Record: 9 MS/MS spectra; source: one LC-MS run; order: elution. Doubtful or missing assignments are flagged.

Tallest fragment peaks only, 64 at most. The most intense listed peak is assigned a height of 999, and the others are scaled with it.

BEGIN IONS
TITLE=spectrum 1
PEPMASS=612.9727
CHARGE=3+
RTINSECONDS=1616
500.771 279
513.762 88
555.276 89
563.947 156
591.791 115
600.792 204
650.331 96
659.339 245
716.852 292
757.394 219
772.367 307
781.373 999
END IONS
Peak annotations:
m/z 757.394: y9
m/z 500.771: y11^2+
m/z 659.339: y13^2+
m/z 716.852: y14^2+
m/z 781.373: y15^2+
m/z 563.947: y16^3+
m/z 600.792: y12-H2O^2+
m/z 650.331: y13-H2O^2+
m/z 772.367: y15-H2O^2+
ID: FKEDVW(diox)SRPGGGGGISR
Chance of being right: 0.40
Observed mass: 1835.896 Da

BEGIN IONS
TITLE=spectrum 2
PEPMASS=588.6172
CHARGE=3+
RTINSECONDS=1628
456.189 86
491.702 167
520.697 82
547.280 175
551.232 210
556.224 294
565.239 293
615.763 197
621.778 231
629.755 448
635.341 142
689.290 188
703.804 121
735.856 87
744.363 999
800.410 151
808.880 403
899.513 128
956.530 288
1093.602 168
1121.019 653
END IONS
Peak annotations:
m/z 899.513: y8
m/z 956.530: y9
m/z 1093.602: y10
m/z 744.363: y13^2+
m/z 808.880: y14^2+
m/z 629.755: b11^2+
m/z 735.856: y13-NH3^2+
ID: FEGC(pam)YHGHANAFLVK
Chance of being right: 0.40
Observed mass: 1762.830 Da

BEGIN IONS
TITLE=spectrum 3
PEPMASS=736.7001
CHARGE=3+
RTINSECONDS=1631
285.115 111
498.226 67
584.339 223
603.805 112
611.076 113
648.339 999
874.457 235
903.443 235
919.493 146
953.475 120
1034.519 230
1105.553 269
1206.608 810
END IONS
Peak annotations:
m/z 648.339: y5
m/z 919.493: y8
m/z 1034.519: y9
m/z 1105.553: y10
m/z 1206.608: y11
m/z 603.805: y11^2+
m/z 874.457: y17^2+
m/z 953.475: y19^2+
m/z 584.339: y5-CH4SO
ID: SSQSASAAVNVTADASIPKEM(ox)K
Chance of being right: 0.80
Could also be: SSQSASAAVNVTADASIP(ox)KEMK [0.10]
Organism: Arabidopsis thaliana
Observed mass: 2207.078 Da

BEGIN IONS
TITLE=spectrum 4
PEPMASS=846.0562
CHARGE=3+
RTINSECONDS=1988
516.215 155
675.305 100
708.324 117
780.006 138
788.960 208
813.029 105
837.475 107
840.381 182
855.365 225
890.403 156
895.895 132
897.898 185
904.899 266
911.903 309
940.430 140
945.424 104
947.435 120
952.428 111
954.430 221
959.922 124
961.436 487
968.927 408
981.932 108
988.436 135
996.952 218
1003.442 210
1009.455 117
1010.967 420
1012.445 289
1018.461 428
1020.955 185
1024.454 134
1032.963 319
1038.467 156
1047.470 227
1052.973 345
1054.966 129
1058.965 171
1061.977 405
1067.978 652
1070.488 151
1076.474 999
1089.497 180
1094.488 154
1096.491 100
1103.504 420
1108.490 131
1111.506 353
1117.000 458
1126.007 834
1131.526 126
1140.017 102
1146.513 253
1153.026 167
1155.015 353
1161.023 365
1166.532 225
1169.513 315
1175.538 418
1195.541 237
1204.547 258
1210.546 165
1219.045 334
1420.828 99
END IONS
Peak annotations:
m/z 1103.504: y18^2+
m/z 1161.023: y19^2+
m/z 1195.541: b20^2+
m/z 1094.488: y18-H2O^2+
m/z 840.381: p-NH3^3+
ID: SKDIYGSTAKLC(cam)EFC(cam)AHEYEK
Chance of being right: 0.20
Could also be: REAFELDNANHVM(ox)ESTRFTTK and an aluminium ion in place of three protons (+23.958 Da), position not fixed by the fragments [0.10]
Observed mass: 2535.147 Da

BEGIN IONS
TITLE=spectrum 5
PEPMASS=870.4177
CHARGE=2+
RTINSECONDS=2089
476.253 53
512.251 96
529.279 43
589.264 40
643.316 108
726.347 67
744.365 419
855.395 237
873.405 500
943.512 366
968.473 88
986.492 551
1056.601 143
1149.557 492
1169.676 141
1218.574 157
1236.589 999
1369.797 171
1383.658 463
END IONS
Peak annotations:
m/z 529.279: y5
m/z 643.316: y6
m/z 744.365: y7
m/z 873.405: y8
m/z 986.492: y9
m/z 1149.557: y10
m/z 1236.589: y11
m/z 1383.658: y12
m/z 512.251: y5-NH3
m/z 855.395: y8-H2O
m/z 1218.574: y11-H2O
ID: VADAFSYLETNH(ox)ATGK
Chance of being right: 0.65
Observed mass: 1738.821 Da

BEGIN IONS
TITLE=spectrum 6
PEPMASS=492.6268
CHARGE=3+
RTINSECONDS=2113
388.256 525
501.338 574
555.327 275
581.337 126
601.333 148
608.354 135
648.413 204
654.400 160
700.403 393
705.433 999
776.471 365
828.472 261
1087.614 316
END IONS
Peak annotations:
m/z 388.256: y3
m/z 501.338: y4
m/z 648.413: y5
m/z 705.433: y6
m/z 776.471: y7
m/z 1087.614: y10
m/z 608.354: y11^2+
m/z 601.333: b5
m/z 700.403: b6
m/z 828.472: b8
ID: FLKPS(fo)VAGFLLQK
Chance of being right: 0.85
Matched intensity: 87%
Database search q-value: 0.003
Observed mass: 1474.859 Da
Residues whose order the peaks leave open: F1-L2, P4-S5, L11-K13

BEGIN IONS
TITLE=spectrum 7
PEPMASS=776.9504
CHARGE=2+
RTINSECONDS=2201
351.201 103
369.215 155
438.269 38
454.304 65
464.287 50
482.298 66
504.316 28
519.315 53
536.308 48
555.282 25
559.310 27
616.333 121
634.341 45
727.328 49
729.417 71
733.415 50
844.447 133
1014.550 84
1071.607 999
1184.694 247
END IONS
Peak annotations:
m/z 519.315: y5
m/z 634.341: y6
m/z 733.415: y7
m/z 1071.607: y10
m/z 536.308: y10^2+
m/z 1184.694: y11
m/z 369.215: b4
m/z 482.298: b5
m/z 616.333: y6-H2O
m/z 351.201: b4-H2O
m/z 464.287: b5-H2O
m/z 454.304: a5
ID: PATVLPQLVDASTLK
Chance of being right: 0.90
Matched intensity: 81%
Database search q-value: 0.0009
Observed mass: 1551.886 Da
Residues whose order the peaks leave open: P1-V4, P6-L8, A11-K15

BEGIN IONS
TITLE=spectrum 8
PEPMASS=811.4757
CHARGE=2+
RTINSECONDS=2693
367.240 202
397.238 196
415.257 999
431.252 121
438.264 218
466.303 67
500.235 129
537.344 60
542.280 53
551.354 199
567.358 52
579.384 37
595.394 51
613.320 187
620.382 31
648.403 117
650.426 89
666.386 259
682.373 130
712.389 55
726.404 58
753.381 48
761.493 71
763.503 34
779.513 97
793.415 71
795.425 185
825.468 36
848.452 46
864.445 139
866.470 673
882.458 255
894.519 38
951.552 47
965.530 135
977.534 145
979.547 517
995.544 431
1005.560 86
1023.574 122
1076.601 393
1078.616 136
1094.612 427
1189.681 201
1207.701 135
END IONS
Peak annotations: nothing assigned
ID: no reliable match
Observed mass: 1620.937 Da

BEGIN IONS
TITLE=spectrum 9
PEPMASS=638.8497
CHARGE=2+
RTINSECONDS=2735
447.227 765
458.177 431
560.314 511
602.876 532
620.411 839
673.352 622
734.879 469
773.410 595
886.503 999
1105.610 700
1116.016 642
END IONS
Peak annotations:
m/z 447.227: y4
m/z 560.314: y5
m/z 773.410: y7
m/z 886.503: y8
ID: ATAFLNVLGNEK
Chance of being right: 0.90
Matched intensity: 40%
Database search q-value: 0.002
Observed mass: 1275.685 Da
Specificity: one end was not made by the enzyme
Residues whose order the peaks leave open: A1-F4, N6-V7, G9-K12

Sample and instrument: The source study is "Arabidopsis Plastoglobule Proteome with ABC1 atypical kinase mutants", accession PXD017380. Organism: Arabidopsis thaliana. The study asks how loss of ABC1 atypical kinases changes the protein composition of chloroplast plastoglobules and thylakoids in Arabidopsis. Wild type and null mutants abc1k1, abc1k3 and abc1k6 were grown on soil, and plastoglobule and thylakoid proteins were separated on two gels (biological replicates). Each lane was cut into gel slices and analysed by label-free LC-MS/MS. Conditions of this sample: strain: Col-0; time: 2.5 weeks growth; medium: soil, 16 hour photoperiod. Protein cleavage by trypsin. Measured on Q Exactive.